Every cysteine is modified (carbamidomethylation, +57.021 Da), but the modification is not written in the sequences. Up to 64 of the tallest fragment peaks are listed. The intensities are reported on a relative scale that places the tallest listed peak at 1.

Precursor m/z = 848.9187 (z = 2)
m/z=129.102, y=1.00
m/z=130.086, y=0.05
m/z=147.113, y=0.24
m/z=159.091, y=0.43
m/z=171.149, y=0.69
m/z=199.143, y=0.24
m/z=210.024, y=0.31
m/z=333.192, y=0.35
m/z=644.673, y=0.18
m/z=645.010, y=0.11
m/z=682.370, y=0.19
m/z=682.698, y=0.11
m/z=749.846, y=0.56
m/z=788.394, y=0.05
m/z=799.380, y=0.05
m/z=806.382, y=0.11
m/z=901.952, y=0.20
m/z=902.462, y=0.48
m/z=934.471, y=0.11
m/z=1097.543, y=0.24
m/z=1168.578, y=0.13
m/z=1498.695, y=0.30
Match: VVSDQAYKESWAWK (prob. 99%)
Mods: none | Elemental formula: C79H113N19O23 | Precursor mass error: -1.7 ppm | Matched intensity: 73% | Bond coverage: 8 of 13 | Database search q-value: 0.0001 | Protein match: Sorbitol dehydrogenase (PP_1660, Q88MB4)
Ions assigned:
m/z=129.102, y=1.00, ann=y1-H2O
m/z=130.086, y=0.05, ann=y1-NH3
m/z=147.113, y=0.24, ann=y1
m/z=159.091, y=0.43, ann=W immonium
m/z=171.149, y=0.69, ann=a2
m/z=199.143, y=0.24, ann=b2
m/z=210.024, y=0.31, ann=n/a
m/z=333.192, y=0.35, ann=y2
m/z=644.673, y=0.18, ann=n/a
m/z=645.010, y=0.11, ann=n/a
m/z=682.370, y=0.19, ann=n/a
m/z=682.698, y=0.11, ann=n/a
m/z=749.846, y=0.56, ann=y12++
m/z=788.394, y=0.05, ann=n/a
m/z=799.380, y=0.05, ann=y13++
m/z=806.382, y=0.11, ann=y6
m/z=901.952, y=0.20, ann=n/a
m/z=902.462, y=0.48, ann=n/a
m/z=934.471, y=0.11, ann=y7
m/z=1097.543, y=0.24, ann=y8
m/z=1168.578, y=0.13, ann=y9
m/z=1498.695, y=0.30, ann=y12

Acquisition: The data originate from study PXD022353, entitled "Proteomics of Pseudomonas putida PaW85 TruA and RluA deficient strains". The specimen is from Pseudomonas putida KT2440. The digesting enzyme was trypsin. The data come from LTQ Orbitrap XL.